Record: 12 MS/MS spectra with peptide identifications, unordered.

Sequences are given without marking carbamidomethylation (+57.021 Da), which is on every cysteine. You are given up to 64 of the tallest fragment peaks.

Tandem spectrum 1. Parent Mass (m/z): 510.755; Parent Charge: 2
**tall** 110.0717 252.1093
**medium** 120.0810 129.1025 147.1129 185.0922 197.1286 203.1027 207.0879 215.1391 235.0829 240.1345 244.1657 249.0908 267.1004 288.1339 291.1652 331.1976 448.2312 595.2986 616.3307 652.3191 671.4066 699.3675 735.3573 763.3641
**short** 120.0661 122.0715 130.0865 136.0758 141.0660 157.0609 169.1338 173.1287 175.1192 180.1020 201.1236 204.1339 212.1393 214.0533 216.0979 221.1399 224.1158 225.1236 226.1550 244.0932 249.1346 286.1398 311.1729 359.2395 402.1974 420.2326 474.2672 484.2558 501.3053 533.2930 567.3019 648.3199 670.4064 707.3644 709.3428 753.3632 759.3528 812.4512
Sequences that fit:
  GSLM(+15.99)DGLSPK - 90%
Modifications: oxidation on M4; Observed mass: 1019.495 Da
Annotated peaks:
y1	147.1129
y2	244.1657
y3	331.1976
y5	501.3053
y6	616.3307
y7	763.3641
y1-18	129.1025
y1-17	130.0865
y2-18	226.1550
y7-64	699.3675
y8-64	812.4512
b3-18	240.1345

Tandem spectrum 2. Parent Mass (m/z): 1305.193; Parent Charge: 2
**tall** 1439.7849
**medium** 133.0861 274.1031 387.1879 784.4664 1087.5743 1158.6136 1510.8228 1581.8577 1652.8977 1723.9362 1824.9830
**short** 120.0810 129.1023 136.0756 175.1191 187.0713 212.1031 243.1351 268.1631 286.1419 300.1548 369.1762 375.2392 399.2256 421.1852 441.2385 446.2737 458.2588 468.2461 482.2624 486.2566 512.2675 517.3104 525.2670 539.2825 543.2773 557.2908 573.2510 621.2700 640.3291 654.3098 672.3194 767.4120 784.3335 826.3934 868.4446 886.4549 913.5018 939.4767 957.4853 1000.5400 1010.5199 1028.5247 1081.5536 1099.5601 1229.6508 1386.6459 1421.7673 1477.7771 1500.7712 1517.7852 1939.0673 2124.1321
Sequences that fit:
  SGELVGELTAAAAPLAASSEPAVAASLR - 99%
Modifications: none; Observed mass: 2608.371 Da
Annotated peaks:
y1	175.1191
y3	375.2392
y4	446.2737
y5	517.3104
y8	784.4664
y9	913.5018
y10	1000.5400
y11	1087.5743
y12	1158.6136
y13	1229.6508
y15	1439.7849
y16	1510.8228
y17	1581.8577
y18	1652.8977
y19	1723.9362
y20	1824.9830
y23	2124.1321
b3	274.1031
b4	387.1879
b5	486.2566
b6	543.2773
b7	672.3194
b9	886.4549
b10	957.4853
b11	1028.5247
b12	1099.5601
y15-18	1421.7673
b4-18	369.1762
b5-18	468.2461
b6-18	525.2670
b7-18	654.3098
b9-18	868.4446
b10-18	939.4767
b11-18	1010.5199
b12-18	1081.5536
a5	458.2588
internal GE	187.0713
internal EL	243.1351
internal PAV	268.1631
internal VGE	286.1419
internal GEL	300.1548
internal GELV	399.2256

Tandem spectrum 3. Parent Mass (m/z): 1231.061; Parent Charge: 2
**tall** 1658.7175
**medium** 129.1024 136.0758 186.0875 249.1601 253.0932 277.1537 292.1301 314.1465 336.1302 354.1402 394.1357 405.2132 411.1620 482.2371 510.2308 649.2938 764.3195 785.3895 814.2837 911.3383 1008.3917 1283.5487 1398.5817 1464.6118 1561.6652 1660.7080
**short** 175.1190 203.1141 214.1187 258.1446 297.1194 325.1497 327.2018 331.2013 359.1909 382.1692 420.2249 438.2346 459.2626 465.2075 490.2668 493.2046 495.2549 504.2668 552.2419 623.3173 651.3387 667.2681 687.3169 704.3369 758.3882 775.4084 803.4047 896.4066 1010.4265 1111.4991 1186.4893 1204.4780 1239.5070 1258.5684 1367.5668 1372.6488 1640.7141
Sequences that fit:
  LYQGQGGVPPPGAGGDDEDFKDEL - 90%
Modifications: none; Observed mass: 2460.107 Da
Annotated peaks:
y4	504.2668
y5	651.3387
y8	1010.4265
y11	1239.5070
y13	1367.5668
y14	1464.6118
y15	1561.6652
y16	1658.7175
b2	277.1537
b3	405.2132
b7	704.3369
b8	803.4047
y16-18	1640.7141
b8-18	785.3895
a2	249.1601
a8	775.4084
internal GAG	186.0875
internal GGV	214.1187
internal QGQ	314.1465
internal PPPGA	420.2249
immonium Y	136.0758

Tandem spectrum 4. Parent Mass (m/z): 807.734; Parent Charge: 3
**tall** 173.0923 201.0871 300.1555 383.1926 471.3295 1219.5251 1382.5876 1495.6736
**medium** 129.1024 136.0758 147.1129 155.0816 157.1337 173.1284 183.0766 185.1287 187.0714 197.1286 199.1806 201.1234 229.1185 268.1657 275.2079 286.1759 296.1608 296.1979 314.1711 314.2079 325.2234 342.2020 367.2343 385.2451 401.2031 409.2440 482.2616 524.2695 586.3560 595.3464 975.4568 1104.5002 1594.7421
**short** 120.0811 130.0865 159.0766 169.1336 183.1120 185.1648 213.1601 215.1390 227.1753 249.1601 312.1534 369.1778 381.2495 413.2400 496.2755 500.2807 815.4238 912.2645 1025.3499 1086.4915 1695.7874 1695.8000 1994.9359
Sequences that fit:
  EALLDALTVLYDECNDDPVKK - 99%
Modifications: only the fixed ones; Observed mass: 2420.180 Da
Annotated peaks:
y1	147.1129
y2	275.2079
y4	471.3295
y5	586.3560
y7	815.4238
y8	975.4568
y9	1104.5002
y10	1219.5251
y11	1382.5876
y12	1495.6736
y13	1594.7421
y14	1695.7874
y17	1994.9359
b2	201.0871
b3	314.1711
y1-18	129.1024
y1-17	130.0865
y9-18	1086.4915
b2-18	183.0766
b3-18	296.1608
b4-18	409.2440
b5-18	524.2695
a2	173.0923
a3	286.1759
internal AL-28	157.1337
internal DA-28	159.0766
internal PV-28	169.1336
internal TV-28	173.1284
internal TV-18	183.1120
internal AL	185.1287
internal VL-28	185.1648
internal DA	187.0714
internal PV	197.1286
internal LL-28	199.1806
internal TV	201.1234
internal VL	213.1601
internal LT	215.1390
internal LL	227.1753
internal LD	229.1185
internal LTV-18	296.1979
internal LDA	300.1555
internal DPV	312.1534
internal LTV	314.2079
internal PVK	325.2234
internal LLD	342.2020
internal ALTV	385.2451
internal DALT	401.2031
internal ALLD	413.2400
immonium Y	136.0758

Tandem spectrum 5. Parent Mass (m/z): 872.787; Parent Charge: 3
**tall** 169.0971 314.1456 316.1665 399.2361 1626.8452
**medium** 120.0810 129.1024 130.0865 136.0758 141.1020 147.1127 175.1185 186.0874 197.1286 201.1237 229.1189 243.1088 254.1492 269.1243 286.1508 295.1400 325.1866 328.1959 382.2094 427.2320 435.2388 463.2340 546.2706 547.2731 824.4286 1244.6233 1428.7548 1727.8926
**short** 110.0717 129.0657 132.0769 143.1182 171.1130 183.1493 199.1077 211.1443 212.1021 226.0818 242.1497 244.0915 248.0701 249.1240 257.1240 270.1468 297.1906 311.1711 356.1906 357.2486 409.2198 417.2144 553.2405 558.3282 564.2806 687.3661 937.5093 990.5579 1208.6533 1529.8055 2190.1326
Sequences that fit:
  AGGAGIPAFFTPTGYGTLIHEGGSPIK - 99%
Modifications: none; Observed mass: 2615.339 Da
Annotated peaks:
y1	147.1127
y3	357.2486
y6	558.3282
y7	687.3661
y8	824.4286
y9	937.5093
y12	1208.6533
y14	1428.7548
y15	1529.8055
y16	1626.8452
y17	1727.8926
y21	2190.1326
b2	129.0657
b3	186.0874
b4	257.1240
b5	314.1456
b6	427.2320
y1-18	129.1024
y1-17	130.0865
y5-18^2	242.1497
b6-18	409.2198
a5	286.1508
a6	399.2361
internal PA-28	141.1020
internal GI-28	143.1182
internal PA	169.0971
internal GI	171.1130
internal IP-28	183.1493
internal TP	199.1077
internal IP	211.1443
internal EGG-18	226.0818
internal GGAG	243.1088
internal EGG	244.0915
internal FT	249.1240
internal PAF	316.1665
internal PAFF	463.2340
internal PAFFT	564.2806
immonium H	110.0717
immonium F	120.0810
immonium Y	136.0758

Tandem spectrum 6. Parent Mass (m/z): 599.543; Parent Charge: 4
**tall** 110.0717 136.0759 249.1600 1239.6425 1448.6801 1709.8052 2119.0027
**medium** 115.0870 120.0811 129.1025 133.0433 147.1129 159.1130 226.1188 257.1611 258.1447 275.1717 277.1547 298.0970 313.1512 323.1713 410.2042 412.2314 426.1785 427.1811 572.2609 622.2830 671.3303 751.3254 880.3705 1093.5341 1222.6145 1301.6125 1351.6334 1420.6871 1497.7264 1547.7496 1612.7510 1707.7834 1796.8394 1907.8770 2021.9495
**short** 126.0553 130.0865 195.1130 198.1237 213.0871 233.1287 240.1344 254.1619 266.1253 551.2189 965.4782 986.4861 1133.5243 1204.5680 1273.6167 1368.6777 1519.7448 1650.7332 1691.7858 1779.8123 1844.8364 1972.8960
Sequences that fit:
  IYPPQSPDEEPRPAFVCHQK - 99%
Modifications: only the fixed ones; Observed mass: 2394.143 Da
Annotated peaks:
y1	147.1129
y2	275.1717
y3	412.2314
y4	572.2609
y5	671.3303
y8	986.4861
y10	1239.6425
y11	1368.6777
y12	1497.7264
y13	1612.7510
y14	1709.8052
y15	1796.8394
y17	2021.9495
y18	2119.0027
b2	277.1547
y1-18	129.1025
y1-17	130.0865
y2-18	257.1611
y2-17	258.1447
y10-17	1222.6145
y14-18	1691.7858
y15-17	1779.8123
y16-17	1907.8770
a2	249.1600
internal PP	195.1130
internal PQ-28	198.1237
internal PD	213.0871
internal PQ	226.1188
internal PR	254.1619
internal HQ	266.1253
internal CH	298.0970
internal PQS	313.1512
internal PPQ	323.1713
internal PPQS	410.2042
internal PPQSPD	622.2830
immonium H	110.0717
immonium F	120.0811
immonium C(cam)	133.0433
immonium Y	136.0759

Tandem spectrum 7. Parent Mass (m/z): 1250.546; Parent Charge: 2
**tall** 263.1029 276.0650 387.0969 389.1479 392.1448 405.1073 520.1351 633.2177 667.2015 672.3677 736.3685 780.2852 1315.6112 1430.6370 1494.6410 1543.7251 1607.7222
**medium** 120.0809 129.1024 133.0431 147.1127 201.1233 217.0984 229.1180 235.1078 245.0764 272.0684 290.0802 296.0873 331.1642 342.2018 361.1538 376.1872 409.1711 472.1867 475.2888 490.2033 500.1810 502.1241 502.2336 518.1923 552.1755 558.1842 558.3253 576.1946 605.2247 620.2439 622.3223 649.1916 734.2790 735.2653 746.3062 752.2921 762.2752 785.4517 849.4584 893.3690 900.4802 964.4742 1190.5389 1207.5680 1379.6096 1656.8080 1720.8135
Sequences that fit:
  FDECDIIIDGDQDDINM(+15.99)NTLK - 99%
Modifications: oxidation on M17; Observed mass: 2499.077 Da
Annotated peaks:
y1	147.1127
y4	475.2888
y5	622.3223
y6	736.3685
y8	964.4742
y10	1207.5680
y12	1379.6096
y13	1494.6410
y14	1607.7222
y15	1720.8135
b2	263.1029
b3	392.1448
b4	552.1755
b5	667.2015
b6	780.2852
b7	893.3690
y1-18	129.1024
y5-64	558.3253
y6-64	672.3677
y7-64	785.4517
y8-64	900.4802
y10-17	1190.5389
y12-64	1315.6112
y13-64	1430.6370
y14-64	1543.7251
y15-64	1656.8080
b5-18	649.1916
b6-18	762.2752
a2	235.1078
a6	752.2921
internal DII	342.2018
internal DEC-18	387.0969
internal CDI	389.1479
internal DEC	405.1073
internal CDII	502.2336
internal ECDI	518.1923
internal DECD	520.1351
immonium F	120.0809
immonium C(cam)	133.0431

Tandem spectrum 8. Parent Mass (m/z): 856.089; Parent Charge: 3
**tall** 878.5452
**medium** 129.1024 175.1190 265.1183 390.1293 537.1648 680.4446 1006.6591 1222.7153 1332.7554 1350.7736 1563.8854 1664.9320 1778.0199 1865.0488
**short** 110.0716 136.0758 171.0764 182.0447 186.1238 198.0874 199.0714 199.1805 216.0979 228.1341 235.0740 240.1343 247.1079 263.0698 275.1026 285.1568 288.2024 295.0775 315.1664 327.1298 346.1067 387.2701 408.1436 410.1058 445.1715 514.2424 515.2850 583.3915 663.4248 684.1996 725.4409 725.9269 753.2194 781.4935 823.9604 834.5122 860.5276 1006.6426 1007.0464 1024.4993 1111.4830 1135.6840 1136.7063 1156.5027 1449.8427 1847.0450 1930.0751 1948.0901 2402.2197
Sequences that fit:
  EYDM(+15.99)M(+15.99)SLTNVQSEKPTPPVVIR - 99%
Modifications: oxidation on M4 and oxidation on M5; Observed mass: 2565.245 Da
Annotated peaks:
y1	175.1190
y2	288.2024
y3	387.2701
y5	583.3915
y6	680.4446
y7	781.4935
y8	878.5452
y9	1006.6426
y10	1135.6840
y11	1222.7153
y12	1350.7736
y13	1449.8427
y14	1563.8854
y15	1664.9320
y16	1778.0199
y17	1865.0488
b3	408.1436
y6-17	663.4248
y8-18	860.5276
y12-18	1332.7554
y15-18^2	823.9604
y17-18	1847.0450
y18-64	1948.0901
b2-18	275.1026
b3-18	390.1293
b4-18	537.1648
b5-18	684.1996
a2	265.1183
internal TN-18	198.0874
internal TN	216.0979
internal VQ	228.1341
internal M(+15.99)S	235.0740
internal DM(+15.99)	263.0698
internal M(+15.99)M(+15.99)	295.0775
internal TNV	315.1664
internal DM(+15.99)M(+15.99)	410.1058
immonium Y	136.0758

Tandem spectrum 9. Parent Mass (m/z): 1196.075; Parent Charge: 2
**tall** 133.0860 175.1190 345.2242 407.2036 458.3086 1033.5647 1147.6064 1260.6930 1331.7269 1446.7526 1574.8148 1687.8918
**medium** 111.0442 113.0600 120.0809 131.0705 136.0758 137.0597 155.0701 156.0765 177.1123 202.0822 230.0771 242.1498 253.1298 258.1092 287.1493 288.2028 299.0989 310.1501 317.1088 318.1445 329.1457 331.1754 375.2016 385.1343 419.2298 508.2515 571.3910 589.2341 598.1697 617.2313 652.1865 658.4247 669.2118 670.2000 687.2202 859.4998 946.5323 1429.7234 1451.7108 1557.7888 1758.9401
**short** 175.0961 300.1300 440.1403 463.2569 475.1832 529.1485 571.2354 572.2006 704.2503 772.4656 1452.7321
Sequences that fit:
  DNSNDSALQDALNSSSNSILGLR - 99%
Modifications: none; Observed mass: 2390.135 Da
Annotated peaks:
y1	175.1190
y2	288.2028
y3	345.2242
y4	458.3086
y5	571.3910
y6	658.4247
y7	772.4656
y8	859.4998
y9	946.5323
y10	1033.5647
y11	1147.6064
y12	1260.6930
y13	1331.7269
y14	1446.7526
y15	1574.8148
y16	1687.8918
y17	1758.9401
b2	230.0771
b3	317.1088
b7	704.2503
y14-17	1429.7234
y15-17	1557.7888
b3-18	299.0989
b5-17	529.1485
b7-17	687.2202
a2	202.0822
internal LQ	242.1498

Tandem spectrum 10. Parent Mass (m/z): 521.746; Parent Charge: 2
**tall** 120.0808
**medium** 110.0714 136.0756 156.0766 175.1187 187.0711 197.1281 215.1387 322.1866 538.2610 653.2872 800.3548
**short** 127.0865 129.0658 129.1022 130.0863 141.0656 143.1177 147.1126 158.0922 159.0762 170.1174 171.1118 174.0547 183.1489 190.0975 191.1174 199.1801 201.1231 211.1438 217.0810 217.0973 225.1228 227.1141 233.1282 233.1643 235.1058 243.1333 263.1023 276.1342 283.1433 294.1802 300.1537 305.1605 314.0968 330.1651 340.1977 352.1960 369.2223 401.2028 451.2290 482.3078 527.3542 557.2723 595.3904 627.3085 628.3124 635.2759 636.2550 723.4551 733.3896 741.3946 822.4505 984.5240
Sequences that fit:
  ELFDSEFR - 99%
Modifications: none; Observed mass: 1041.477 Da
Annotated peaks:
y1	175.1187
y2	322.1866
y3	451.2290
y4	538.2610
y5	653.2872
y6	800.3548
b2	243.1333
y1-17	158.0922
y2-17	305.1605
y5-18	635.2759
y5-17	636.2550
b2-18	225.1228
a2	215.1387
internal SE	217.0810
internal FD-28	235.1058
internal FD	263.1023
immonium F	120.0808

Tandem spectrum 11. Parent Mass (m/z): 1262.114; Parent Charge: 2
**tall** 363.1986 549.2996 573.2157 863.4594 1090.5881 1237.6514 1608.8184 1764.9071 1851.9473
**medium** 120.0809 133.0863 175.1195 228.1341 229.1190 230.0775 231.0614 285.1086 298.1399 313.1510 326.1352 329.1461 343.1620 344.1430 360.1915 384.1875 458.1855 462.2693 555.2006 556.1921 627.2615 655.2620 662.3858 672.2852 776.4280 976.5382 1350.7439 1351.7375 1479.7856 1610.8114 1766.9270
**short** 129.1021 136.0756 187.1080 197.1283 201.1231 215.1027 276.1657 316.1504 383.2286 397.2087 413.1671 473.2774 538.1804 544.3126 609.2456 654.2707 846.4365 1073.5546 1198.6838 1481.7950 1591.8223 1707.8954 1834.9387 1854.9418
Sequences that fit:
  DDLNDVSGVEELFNLSNLSVSTR - 99%
Modifications: none; Observed mass: 2522.213 Da
Annotated peaks:
y1	175.1195
y2	276.1657
y3	363.1986
y4	462.2693
y5	549.2996
y6	662.3858
y7	776.4280
y8	863.4594
y9	976.5382
y10	1090.5881
y11	1237.6514
y12	1350.7439
y13	1479.7856
y14	1608.8184
y15	1707.8954
y16	1764.9071
y17	1851.9473
b2	231.0614
b3	344.1430
b4	458.1855
b5	573.2157
b6	672.2852
y8-17	846.4365
y10-17	1073.5546
y17-17	1834.9387
b3-18	326.1352
b5-18	555.2006
b5-17	556.1921
b6-18	654.2707
b6-17	655.2620
a3	316.1504
internal VS	187.1080
internal LS	201.1231
internal DV	215.1027
internal LN	228.1341
internal DL	229.1190
internal ND	230.0775
internal NDV	329.1461
internal DLN	343.1620
immonium F	120.0809
y12+i	1351.7375

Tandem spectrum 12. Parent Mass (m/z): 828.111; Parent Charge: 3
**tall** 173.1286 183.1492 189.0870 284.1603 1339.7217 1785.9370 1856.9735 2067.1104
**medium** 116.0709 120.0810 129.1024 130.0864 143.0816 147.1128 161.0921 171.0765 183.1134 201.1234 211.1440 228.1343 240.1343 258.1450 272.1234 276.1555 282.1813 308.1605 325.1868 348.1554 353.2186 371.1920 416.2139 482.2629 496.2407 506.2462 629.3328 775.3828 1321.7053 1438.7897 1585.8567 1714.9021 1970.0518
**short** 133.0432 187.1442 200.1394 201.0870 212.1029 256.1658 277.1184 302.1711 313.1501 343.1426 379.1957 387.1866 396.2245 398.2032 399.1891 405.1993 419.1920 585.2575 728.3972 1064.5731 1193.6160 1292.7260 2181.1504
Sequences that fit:
  STLNPLAAEFVPTRPLPTATEEK - 99%
Modifications: none; Observed mass: 2481.311 Da
Annotated peaks:
y1	147.1128
y2	276.1555
y3	405.1993
y4	506.2462
y7	775.3828
y12	1339.7217
y13	1438.7897
y14	1585.8567
y15	1714.9021
y16	1785.9370
y17	1856.9735
y18	1970.0518
y19	2067.1104
y20	2181.1504
b2	189.0870
b3	302.1711
b4	416.2139
y1-18	129.1024
y1-17	130.0864
y2-18	258.1450
y3-18	387.1866
y12-18	1321.7053
b2-18	171.0765
b3-18	284.1603
b4-18	398.2032
b4-17	399.1891
b5-17	496.2407
a2	161.0921
internal AA	143.0816
internal PL-28	183.1492
internal LN-28	200.1394
internal AE	201.0870
internal PL	211.1440
internal NP	212.1029
internal LN	228.1343
internal LAA	256.1658
internal AAE	272.1234
internal EF	277.1184
internal PLA	282.1813
internal LNP	325.1868
internal AEF	348.1554
internal PLAA	353.2186
internal PTAT	371.1920
internal NPLA	396.2245
internal AAEF	419.1920
internal PLAAE	482.2629
internal PLAAEF	629.3328
immonium F	120.0810

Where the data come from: The study covers Spodoptera frugiperda and Trichoplusia ni. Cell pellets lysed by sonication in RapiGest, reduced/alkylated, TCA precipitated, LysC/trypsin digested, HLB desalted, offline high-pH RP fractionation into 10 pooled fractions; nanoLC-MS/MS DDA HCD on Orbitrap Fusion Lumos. Digestion was done with trypsin. Fragments with a clear isotope pattern were recalculated as singly charged ions.